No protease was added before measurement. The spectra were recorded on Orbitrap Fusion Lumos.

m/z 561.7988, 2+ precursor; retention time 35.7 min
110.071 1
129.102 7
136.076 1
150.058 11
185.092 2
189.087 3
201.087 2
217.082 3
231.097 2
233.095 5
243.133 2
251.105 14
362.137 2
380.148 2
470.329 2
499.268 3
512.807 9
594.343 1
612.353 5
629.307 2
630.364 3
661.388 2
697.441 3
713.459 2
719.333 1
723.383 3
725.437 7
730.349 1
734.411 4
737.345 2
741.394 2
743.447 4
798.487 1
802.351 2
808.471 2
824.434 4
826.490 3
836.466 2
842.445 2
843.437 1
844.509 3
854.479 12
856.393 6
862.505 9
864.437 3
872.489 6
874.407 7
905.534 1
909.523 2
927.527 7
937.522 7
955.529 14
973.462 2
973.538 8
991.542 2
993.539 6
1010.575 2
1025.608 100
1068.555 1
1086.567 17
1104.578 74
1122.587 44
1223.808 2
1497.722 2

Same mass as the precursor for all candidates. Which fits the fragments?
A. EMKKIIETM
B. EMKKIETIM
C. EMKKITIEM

EMKKIIETM, labeled A.

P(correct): 99%
Labelled peaks:
150.058 → y1
233.095 → a2
251.105 → y2
362.137 → y3-H2O
380.148 → y3
499.268 → b4-H2O
612.353 → b5-H2O
630.364 → b5
725.437 → b6-H2O
734.411 → y6
743.447 → b6
854.479 → b7-H2O
862.505 → y7
872.489 → b7
955.529 → b8-H2O
973.538 → b8
993.539 → y8
1122.587 → precursor